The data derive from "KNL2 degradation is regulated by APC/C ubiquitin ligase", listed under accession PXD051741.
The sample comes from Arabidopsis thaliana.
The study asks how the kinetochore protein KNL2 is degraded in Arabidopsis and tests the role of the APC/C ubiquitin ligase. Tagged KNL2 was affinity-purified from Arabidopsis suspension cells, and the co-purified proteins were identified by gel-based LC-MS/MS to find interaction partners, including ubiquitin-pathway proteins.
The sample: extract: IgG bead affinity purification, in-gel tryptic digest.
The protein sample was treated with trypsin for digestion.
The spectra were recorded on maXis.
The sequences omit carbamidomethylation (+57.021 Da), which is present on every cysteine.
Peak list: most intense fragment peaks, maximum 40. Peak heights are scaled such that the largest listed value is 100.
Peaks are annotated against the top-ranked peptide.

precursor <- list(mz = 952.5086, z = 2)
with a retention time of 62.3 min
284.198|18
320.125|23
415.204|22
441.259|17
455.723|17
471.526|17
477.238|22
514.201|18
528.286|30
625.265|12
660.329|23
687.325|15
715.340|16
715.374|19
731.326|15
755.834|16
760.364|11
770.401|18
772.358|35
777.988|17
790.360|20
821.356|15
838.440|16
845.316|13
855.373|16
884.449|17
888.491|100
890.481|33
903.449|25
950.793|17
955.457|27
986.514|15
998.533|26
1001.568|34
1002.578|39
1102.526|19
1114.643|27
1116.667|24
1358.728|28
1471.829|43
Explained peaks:
y8 888.49
y9 1001.57
y10 1114.64
y12 1358.73
y13 1471.83
b3 320.13
b7 790.36
b8 903.45
y6-H2O 660.33
b4-H2O 415.20
b5-H2O 528.29
b7-H2O 772.36
b9-H2O 998.53
y9 M+1 1002.58
Peptide call: SMTILDELLPISIEMAK
Est. probability: 90%
Also possible: nothing close
Theoretical neutral mass: 1903.0046 Da
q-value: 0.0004
Neutral mass: 1903.003 Da
Cleavage: one end was not made by the enzyme
Residues the ladder does not order: S1-T3, D6-E7, P10-K17